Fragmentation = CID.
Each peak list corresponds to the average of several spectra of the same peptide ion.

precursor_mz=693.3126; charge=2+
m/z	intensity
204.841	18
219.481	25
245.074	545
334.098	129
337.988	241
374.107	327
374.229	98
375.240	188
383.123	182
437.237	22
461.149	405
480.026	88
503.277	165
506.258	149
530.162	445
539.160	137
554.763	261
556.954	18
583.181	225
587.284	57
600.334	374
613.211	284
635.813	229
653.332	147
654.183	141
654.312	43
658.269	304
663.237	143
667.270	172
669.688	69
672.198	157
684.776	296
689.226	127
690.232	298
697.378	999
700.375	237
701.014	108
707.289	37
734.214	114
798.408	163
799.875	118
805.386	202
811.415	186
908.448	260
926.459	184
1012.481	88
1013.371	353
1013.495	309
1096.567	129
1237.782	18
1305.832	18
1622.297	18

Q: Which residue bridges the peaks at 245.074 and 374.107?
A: With a residue mass of 129.043, glutamate (E) matches the gap of 129.033.

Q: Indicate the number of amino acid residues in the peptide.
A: 12 amino acid residues.

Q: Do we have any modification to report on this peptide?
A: No, none to report.

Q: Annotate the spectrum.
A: y3 +INK at 374.229 | y4 +E at 503.277 | y5 +P at 600.334 | y6 +P at 697.378 | y7 +N at 811.415 | y9 +SN at 1012.481 | y11++ +EE at 635.813 | b2 +DE at 245.074 | b3 +E at 374.107 | b4 +S at 461.149 | b6 +NN at 689.226 | y8-NH3 at 908.448 | b6-NH3 at 672.198 | prec-NH3++ at 684.776 | int(PPEI) at 437.237

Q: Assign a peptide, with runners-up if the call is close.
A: DEESNNPPEINK, firm